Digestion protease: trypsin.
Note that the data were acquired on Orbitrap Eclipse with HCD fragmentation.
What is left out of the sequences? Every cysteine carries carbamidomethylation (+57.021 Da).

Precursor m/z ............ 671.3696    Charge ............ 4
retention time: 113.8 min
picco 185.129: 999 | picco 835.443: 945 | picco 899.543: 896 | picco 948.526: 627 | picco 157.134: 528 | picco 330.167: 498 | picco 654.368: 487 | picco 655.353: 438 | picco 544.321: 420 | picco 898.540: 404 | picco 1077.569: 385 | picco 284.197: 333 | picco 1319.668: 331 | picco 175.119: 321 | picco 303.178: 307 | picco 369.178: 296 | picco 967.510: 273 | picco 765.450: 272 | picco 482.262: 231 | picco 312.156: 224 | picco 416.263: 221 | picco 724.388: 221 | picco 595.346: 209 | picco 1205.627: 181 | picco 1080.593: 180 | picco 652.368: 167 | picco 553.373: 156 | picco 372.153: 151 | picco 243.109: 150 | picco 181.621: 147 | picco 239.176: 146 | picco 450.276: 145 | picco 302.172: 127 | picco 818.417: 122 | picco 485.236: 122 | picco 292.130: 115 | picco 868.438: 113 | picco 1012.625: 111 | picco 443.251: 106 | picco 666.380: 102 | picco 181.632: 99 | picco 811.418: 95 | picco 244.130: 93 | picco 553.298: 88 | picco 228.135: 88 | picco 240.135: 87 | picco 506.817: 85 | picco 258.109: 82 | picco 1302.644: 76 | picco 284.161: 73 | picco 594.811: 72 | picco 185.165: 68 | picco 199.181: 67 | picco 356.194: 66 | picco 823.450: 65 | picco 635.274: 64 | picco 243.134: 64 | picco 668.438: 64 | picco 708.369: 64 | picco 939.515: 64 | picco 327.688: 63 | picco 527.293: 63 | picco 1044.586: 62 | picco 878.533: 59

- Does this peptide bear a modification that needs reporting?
  Negative.

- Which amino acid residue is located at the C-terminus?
  The residue is arginine (R).

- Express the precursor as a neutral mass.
  Neutral mass = 4 × (m/z − 1.00728) = 2681.449 Da.

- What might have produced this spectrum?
  ALVPAAELLESGVINQELYQQLQR (99%)

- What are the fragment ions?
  [(157.134, "a2"), (175.119, "y1"), (185.129, "b2"), (228.135, "int(IN)"), (240.135, "int(PAA)"), (243.109, "int(NQ)"), (243.134, "int(EL)"), (244.130, "int(SGV)"), (258.109, "int(QE)"), (284.197, "b3"), (292.130, "int(YQ)"), (303.178, "y2"), (312.156, "int(LES-18)"), (330.167, "int(LES)"), (356.194, "int(INQ)"), (369.178, "int(PAAE)"), (372.153, "int(NQE)"), (416.263, "y3"), (443.251, "int(LLES)"), (482.262, "int(PAAEL)"), (485.236, "int(INQE)"), (527.293, "y4-17"), (544.321, "y4"), (595.346, "int(PAAELL)"), (652.368, "b7"), (655.353, "y5-17"), (708.369, "y11-17^2"), (765.450, "b8"), (818.417, "y6-17"), (835.443, "y6"), (878.533, "b9"), (948.526, "y7"), (1077.569, "y8"), (1205.627, "y9"), (1302.644, "y10-17"), (1319.668, "y10")]

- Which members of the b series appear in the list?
  b2, b3, b7, b8 and b9.

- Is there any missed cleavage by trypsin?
  It has none.

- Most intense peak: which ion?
  m/z 185.129 is identified as b2, representing the first 2 residues (AL), charge 1+.